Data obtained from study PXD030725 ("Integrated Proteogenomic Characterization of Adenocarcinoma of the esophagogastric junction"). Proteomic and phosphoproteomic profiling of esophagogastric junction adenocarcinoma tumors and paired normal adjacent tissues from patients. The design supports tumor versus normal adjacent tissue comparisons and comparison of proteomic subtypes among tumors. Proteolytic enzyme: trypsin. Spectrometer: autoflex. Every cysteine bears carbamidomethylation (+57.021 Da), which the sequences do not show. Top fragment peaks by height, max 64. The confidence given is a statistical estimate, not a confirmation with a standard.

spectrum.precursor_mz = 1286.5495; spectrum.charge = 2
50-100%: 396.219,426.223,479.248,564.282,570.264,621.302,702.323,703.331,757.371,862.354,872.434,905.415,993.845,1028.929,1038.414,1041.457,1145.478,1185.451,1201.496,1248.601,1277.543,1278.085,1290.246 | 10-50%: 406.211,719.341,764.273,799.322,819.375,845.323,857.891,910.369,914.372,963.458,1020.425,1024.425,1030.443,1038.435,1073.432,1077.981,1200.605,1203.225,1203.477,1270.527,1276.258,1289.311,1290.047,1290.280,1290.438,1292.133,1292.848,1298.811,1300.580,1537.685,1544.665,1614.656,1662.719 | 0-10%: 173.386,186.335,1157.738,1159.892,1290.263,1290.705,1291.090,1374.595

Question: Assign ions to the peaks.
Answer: 406.21 y3 | 564.28 y5 | 621.30 y6 | 910.37 y8 | 1038.44 y9 | 1201.50 y10 | 1077.98 y19++ | 702.32 b7 | 862.35 b8 | 1030.44 b10 | 1662.72 b15 | 1020.43 y9-H2O | 845.32 b8-NH3 | 1277.54 prec-H2O++

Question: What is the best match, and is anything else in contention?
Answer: GLCSVGQCPANQVYQECGSACVK 99%

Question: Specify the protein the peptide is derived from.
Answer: Mucin-6 (MUC6, Q6W4X9), residues 295 to 317.

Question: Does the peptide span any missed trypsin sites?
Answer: None.

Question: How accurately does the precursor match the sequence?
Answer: Calculated m/z 1286.5560 implies an error of -5.1 ppm.

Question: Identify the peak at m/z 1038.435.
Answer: At m/z 1038.435 the ion is y9, which denotes the last 9 residues (QECGSACVK), charge 1+.